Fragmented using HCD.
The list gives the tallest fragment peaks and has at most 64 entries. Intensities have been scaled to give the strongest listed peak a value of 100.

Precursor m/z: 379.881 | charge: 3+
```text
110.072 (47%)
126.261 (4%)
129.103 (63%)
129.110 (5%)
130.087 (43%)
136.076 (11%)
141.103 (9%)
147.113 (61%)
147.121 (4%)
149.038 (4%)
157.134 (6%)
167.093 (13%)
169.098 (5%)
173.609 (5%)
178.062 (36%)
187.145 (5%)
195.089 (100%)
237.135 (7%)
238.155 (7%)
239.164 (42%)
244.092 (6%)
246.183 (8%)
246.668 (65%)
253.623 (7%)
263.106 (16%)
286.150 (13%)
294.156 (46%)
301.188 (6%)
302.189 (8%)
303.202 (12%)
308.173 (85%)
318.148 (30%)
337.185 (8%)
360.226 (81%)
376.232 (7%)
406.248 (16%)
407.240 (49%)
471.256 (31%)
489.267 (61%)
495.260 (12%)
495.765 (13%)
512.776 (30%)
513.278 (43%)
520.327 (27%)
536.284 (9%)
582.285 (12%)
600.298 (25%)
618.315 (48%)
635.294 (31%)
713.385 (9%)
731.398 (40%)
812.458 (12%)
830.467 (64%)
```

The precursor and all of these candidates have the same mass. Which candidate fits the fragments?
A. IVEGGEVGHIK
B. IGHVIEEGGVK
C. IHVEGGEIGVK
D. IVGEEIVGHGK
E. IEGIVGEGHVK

B fits best. Per candidate, the matched b and y ions number 2 for A, 12 for B, 5 for C, 2 for D and 3 for E.

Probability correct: 0.99
Fragment annotation: Imm-H at 110.072, y1-H2O at 129.103, y1-NH3 at 130.087, y1 at 147.113, internal GH-CO at 167.093, internal GH at 195.089, internal HV at 237.135, internal EGG at 244.092, y2 at 246.183, internal GHV at 294.156, y3 at 303.202, b3 at 308.173, y4 at 360.226, b4 at 407.240, y5-H2O at 471.256, y5 at 489.267, y10²⁺ at 512.776, b5 at 520.327, y6-H2O at 600.298, y6 at 618.315, y7-H2O at 713.385, y7 at 731.398, y8-H2O at 812.458, y8 at 830.467